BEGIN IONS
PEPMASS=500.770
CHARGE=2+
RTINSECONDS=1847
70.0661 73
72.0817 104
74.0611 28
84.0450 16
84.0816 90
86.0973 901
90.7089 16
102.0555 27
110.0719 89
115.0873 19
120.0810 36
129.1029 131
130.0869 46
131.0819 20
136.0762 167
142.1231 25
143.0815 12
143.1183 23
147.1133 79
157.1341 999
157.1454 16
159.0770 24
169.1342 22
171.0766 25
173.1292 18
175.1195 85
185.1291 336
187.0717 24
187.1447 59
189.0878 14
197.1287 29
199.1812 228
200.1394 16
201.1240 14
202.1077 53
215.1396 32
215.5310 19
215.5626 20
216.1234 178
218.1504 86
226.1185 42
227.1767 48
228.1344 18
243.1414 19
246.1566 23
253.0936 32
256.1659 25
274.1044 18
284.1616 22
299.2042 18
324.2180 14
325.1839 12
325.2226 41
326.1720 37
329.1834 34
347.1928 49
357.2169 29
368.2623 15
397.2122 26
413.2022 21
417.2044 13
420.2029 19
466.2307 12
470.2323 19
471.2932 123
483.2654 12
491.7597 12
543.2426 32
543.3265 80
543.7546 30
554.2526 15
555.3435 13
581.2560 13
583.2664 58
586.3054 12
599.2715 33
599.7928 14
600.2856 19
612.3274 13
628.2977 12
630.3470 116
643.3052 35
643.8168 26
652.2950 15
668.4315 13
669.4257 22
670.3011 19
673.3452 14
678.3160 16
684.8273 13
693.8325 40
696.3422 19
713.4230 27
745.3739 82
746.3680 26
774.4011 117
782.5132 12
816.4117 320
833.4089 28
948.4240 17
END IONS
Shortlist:
  AIADSPVEAK: 0.99
Elemental formula: C43H73N11O16; Intensity explained: 60%; Source protein: H(+)-transporting two-sector ATPase (Esi_0165_0035, D8LGA9); Observed mass: 999.525 Da
Peaks accounted for: a2 (157.1341) | imm. L/I (86.0973) | b2 (185.1291) | y8 (816.4117) | y1-H2O (129.1029) | y6 (630.3470) | imm. V (72.0817) | imm. K-NH3 (84.0816) | y2 (218.1504) | y7 (745.3739) | y1 (147.1133) | imm. P (70.0661) | y3 (347.1928) | y1-NH3 (130.0869) | internal PVE (326.1720) | y3-H2O (329.1834) | internal PV (197.1287) | imm. E (102.0555) | internal PVEA (397.2122) | b3 (256.1659) | internal AD-CO (159.0770) | internal AD (187.0717) | internal PV-CO (169.1342) | internal SPV (284.1616) | internal SPVE (413.2022) | internal ADS (274.1044) | imm. E-H2O (84.0450) | y2-H2O (200.1394) | y2-NH3 (201.1240) | parent-H2O^2 (491.7597)

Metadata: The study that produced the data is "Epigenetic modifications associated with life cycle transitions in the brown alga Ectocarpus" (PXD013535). The sample was sourced from Ectocarpus siliculosus. Experimental condition: strain: Ec32; material: histones from isolated nuclei; extract: acid-extracted histones, SDS-PAGE gel band, protease digest. Proteolysis: trypsin. Tandem mass spectra were obtained on Q Exactive HF-X by means of HCD fragmentation.